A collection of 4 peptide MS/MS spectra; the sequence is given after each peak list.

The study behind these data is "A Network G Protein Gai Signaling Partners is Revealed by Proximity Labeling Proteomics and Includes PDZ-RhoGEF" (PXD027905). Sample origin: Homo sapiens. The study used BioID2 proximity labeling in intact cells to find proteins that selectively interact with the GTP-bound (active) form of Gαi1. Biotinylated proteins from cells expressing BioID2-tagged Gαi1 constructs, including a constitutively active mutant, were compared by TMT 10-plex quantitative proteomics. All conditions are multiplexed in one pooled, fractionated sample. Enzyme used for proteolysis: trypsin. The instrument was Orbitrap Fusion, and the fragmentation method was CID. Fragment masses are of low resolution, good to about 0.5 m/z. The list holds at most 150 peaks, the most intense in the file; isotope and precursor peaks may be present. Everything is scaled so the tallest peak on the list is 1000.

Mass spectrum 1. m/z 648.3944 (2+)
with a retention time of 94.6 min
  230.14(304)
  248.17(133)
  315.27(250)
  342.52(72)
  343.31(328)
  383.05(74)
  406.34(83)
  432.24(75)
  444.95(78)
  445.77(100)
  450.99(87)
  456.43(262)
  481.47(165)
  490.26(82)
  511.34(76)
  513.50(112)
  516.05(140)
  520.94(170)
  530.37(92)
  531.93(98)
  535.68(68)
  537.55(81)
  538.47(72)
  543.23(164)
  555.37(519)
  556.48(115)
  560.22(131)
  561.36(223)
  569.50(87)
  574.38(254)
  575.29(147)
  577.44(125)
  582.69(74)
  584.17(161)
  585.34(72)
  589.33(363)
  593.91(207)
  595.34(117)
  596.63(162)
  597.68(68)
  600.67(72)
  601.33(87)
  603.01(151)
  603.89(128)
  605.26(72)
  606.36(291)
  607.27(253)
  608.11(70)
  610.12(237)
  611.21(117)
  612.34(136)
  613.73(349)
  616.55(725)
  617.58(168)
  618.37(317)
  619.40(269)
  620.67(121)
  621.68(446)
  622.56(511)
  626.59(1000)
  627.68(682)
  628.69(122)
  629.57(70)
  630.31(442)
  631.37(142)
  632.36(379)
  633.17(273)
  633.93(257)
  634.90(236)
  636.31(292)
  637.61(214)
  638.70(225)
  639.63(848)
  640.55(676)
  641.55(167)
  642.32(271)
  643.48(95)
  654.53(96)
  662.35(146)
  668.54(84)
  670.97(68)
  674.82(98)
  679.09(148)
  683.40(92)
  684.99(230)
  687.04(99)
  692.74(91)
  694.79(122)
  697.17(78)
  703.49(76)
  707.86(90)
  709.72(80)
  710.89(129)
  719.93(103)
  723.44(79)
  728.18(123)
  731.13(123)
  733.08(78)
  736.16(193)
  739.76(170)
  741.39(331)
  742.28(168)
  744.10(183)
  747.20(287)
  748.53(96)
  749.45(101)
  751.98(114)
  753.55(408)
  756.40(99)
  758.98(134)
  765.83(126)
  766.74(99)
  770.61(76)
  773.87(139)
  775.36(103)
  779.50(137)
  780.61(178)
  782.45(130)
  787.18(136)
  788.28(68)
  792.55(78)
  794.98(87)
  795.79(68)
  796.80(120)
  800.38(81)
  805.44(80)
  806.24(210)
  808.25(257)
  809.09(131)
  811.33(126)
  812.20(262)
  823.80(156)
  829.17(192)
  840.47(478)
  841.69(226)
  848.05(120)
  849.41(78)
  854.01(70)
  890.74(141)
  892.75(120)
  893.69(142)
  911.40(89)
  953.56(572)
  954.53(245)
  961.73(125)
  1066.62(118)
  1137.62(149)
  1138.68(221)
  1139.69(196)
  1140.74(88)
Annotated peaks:
y3 +AC(+57.02)R: 406.34
y4 +H: 543.23
y5 +V: 642.32
y6 +V: 741.39
y7 +V: 840.47
y8 +I: 953.56
b1 +(+229.16)-L: 343.31
b2 +I: 456.43
b3 +V: 555.37
b4 +V: 654.53
b5 +V: 753.55
b7 +HA: 961.73
y6-H2O: 723.44
a1: 315.27
p-H2O++: 639.63
b3 iso1: 556.48
y5 iso1: 643.48
y6 iso1: 742.28
y8 iso1: 954.53
Leading candidate: (+229.16)-LIVVVHAC(+57.02)R [99%]
Backbone bonds with an ion: 7 of 8
Residues the ladder does not order: C8-R9

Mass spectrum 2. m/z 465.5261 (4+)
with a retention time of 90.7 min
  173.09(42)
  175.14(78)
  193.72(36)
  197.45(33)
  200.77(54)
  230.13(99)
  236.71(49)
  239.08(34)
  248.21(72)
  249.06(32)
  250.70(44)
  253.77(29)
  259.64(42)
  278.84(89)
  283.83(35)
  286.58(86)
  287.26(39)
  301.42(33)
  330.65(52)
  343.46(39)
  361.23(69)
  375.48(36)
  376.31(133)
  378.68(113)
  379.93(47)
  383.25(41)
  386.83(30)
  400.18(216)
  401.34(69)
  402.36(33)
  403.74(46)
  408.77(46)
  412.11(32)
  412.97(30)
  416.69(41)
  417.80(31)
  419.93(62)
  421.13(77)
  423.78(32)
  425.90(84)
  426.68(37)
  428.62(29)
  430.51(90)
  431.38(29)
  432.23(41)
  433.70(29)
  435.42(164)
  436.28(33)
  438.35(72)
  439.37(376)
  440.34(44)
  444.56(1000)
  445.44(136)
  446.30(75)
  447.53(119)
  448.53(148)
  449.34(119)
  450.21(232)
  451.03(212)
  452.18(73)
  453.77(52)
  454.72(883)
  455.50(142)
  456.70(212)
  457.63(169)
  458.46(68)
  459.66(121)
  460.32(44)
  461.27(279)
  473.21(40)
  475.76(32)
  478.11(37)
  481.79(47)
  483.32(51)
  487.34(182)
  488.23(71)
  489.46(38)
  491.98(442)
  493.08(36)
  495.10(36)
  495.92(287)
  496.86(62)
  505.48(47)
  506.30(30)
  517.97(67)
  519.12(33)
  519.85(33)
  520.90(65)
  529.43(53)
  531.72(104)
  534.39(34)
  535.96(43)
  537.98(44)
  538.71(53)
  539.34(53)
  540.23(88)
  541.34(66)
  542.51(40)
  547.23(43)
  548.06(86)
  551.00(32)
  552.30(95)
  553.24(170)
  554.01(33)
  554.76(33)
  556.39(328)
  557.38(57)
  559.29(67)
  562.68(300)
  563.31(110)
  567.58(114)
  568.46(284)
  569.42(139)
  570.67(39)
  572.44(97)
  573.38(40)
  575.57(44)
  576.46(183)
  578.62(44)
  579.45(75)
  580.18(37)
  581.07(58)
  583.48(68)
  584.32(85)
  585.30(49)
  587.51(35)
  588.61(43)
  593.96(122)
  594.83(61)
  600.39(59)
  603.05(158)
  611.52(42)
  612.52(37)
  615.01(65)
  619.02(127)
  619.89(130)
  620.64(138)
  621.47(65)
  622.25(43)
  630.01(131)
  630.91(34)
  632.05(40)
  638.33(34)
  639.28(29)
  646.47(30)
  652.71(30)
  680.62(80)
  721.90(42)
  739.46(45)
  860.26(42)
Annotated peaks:
y1 +R: 175.14
y3 +PQ: 400.18
y4++ +R: 278.84
y6++ +TV: 378.68
y7++ +I: 435.42
y8++ +L: 491.98
y10++ +FE: 630.01
y11++ +T: 680.62
b5++: 439.37
b6++ +L: 495.92
b7++ +I: 552.30
b8++ +T: 603.05
b12+++: 562.68
b3-NH3: 584.32
b8-H2O++: 593.96
y4 or y9++: 556.39
p-H2O++++: 461.27
y3 iso1: 401.34
Leading candidate: (+229.16)-RNTFELITVRPQR [99%]
Backbone bonds with an ion: 9 of 12
Residues the ladder does not order: R1-N2, F4-E5, P11-Q12

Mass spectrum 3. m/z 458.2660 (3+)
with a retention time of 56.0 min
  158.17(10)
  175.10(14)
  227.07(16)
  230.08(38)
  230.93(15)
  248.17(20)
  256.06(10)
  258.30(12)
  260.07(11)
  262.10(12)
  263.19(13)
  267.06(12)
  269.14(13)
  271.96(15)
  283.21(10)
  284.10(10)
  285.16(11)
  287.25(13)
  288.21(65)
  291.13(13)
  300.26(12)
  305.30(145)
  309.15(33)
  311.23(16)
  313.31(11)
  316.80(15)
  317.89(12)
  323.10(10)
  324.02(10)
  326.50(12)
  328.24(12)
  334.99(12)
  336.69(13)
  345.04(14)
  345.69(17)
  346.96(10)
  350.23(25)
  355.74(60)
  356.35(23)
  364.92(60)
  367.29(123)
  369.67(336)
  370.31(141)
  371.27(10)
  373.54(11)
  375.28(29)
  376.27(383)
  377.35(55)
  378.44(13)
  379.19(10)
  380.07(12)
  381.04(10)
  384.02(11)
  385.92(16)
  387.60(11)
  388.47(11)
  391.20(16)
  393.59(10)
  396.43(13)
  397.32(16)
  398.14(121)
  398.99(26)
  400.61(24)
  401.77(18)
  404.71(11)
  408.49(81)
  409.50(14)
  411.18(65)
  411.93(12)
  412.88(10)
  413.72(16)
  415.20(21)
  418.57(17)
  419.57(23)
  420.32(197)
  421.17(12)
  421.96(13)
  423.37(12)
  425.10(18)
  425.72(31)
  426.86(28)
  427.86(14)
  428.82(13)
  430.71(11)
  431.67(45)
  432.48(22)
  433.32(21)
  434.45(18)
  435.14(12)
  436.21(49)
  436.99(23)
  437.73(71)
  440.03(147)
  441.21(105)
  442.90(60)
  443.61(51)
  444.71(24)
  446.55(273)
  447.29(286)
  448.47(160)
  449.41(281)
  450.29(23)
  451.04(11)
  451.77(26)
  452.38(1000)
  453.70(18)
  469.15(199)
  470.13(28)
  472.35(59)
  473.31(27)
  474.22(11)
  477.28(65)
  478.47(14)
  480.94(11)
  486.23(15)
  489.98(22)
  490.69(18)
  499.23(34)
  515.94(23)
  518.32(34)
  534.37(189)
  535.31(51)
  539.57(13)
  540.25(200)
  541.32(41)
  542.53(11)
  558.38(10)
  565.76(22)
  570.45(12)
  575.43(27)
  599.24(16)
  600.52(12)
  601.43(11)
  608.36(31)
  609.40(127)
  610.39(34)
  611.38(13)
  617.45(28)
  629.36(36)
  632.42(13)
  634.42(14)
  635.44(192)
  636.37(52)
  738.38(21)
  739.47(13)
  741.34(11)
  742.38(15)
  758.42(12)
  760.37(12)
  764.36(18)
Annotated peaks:
y1 +K(+229.16): 376.27
y2 +T: 477.28
y3 +G: 534.37
y4 +T: 635.44
y7++ +EHE: 515.94
b2 +(+229.16)-IE: 472.35
b3 +H: 609.40
b3++: 305.30
b4 +E: 738.38
b4++: 369.67
b5++ +T: 420.32
b6-H2O++: 440.03
p-H2O+++: 452.38
y1 iso1: 377.35
y2 iso1: 478.47
y3 iso1: 535.31
b3 iso1: 610.39
y4 iso1: 636.37
Leading candidate: (+229.16)-IEHETGTK(+229.16) [99%]
Backbone bonds with an ion: 7 of 7
Residues the ladder does not order: none

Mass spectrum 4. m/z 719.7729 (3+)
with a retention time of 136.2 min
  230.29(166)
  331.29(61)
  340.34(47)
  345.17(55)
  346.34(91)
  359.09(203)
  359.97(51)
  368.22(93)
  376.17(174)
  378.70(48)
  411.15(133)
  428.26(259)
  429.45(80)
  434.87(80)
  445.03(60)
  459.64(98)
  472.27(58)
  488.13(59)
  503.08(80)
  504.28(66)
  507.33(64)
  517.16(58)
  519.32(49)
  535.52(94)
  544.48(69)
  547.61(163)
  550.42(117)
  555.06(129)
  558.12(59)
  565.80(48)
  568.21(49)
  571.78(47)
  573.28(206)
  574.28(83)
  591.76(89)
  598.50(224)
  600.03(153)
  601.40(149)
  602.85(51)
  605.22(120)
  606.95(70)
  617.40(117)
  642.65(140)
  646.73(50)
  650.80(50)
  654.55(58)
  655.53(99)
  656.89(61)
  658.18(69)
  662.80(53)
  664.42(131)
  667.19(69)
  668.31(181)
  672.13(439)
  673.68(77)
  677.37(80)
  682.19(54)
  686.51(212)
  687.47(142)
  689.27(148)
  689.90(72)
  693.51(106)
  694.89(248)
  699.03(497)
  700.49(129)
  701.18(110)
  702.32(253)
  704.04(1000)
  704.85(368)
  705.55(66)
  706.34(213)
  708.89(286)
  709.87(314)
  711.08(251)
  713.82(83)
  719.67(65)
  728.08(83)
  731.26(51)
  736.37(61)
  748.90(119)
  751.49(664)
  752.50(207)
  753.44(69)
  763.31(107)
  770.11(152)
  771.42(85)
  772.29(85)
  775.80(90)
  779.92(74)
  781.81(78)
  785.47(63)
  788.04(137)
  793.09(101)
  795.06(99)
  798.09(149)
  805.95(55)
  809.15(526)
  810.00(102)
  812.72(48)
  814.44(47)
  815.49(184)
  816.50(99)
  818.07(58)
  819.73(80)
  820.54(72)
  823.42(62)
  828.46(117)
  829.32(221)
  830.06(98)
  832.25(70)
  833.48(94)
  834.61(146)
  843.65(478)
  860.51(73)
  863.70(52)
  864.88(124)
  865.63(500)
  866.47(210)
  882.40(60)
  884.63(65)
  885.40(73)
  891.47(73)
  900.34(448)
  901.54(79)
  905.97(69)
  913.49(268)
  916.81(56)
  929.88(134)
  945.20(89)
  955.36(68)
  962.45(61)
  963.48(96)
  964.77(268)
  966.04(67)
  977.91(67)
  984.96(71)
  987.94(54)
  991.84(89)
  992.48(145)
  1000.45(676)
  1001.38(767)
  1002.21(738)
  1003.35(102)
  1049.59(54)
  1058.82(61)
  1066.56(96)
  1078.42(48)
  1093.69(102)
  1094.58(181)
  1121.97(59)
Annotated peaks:
y4: 428.26
y6 +LL: 654.55
y7 +P: 751.49
y7++: 376.17
y8++ +K(+229.16): 555.06
y9++ +S: 598.50
y10++ +F: 672.13
y12++ +IE: 793.09
y13++ +T: 843.65
y14++ +L: 900.34
b1 +(+229.16)-E: 359.09
b2 +L: 472.27
b3 +T: 573.28
b4 +I: 686.51
b5 +E: 815.49
b6 +F: 962.45
b7 +S: 1049.59
b8++ +K(+229.16): 704.04
b10++ +PL: 809.15
b11++ +L: 865.63
b1 iso1: 359.97
y4 iso1: 429.45
b3 iso1: 574.28
b5 iso1: 816.50
Leading candidate: (+229.16)-ELTIEFSK(+229.16)PLLPVGR [99%]
Backbone bonds with an ion: 11 of 14
Residues the ladder does not order: P12-R15